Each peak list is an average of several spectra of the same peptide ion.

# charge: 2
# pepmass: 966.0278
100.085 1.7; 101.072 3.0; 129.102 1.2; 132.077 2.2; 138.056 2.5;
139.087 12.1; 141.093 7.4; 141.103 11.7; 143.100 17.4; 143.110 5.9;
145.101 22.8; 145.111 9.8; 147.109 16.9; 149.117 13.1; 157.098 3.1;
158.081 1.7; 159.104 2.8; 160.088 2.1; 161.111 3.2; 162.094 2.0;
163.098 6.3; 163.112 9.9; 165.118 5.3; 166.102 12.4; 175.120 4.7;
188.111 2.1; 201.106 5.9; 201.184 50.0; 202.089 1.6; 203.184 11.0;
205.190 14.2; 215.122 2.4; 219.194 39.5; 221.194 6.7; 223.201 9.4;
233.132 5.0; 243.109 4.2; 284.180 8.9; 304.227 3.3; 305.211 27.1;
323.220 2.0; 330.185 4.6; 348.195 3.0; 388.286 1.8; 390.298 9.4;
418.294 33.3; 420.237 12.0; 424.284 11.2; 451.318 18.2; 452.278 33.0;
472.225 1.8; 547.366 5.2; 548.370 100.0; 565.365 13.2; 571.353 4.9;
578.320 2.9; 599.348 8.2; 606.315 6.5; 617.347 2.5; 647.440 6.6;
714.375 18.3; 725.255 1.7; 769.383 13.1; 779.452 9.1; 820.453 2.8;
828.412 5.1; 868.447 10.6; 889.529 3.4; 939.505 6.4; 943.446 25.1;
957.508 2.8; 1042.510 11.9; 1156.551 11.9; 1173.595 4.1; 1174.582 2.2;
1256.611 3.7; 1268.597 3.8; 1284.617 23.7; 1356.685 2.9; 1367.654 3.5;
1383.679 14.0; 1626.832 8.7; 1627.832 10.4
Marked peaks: 101.072 [immonium Q], 305.211 [cleaved tag], 424.284 [a1], 451.318 [y1], 452.278 [b1], 548.370 [y2], 571.353 [a2], 599.348 [b2], 647.440 [y3], 714.375 [b3], 828.412 [b4], 889.529 [y5], 943.446 [b5], 957.508 [prec-NH3++], 1042.510 [b6], 1156.551 [b7], 1256.611 [a8], 1284.617 [b8], 1383.679 [b9]
Candidates, best first:
1. [iTRAQ8plex]-FFDNDVNQVPK[iTRAQ8plex] - very strong
Mods: an iTRAQ 8-plex tag on the N-terminus and an iTRAQ 8-plex tag on K11
Elemental formula: C74[13C]14H135N21[15N]2O25
Calculated mass: 1930.0410 Da
Explained intensity: 39%
Bond coverage: 10 of 10
Order taken from the database: none

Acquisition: Organism of origin: Escherichia coli. Fragmentation | HCD.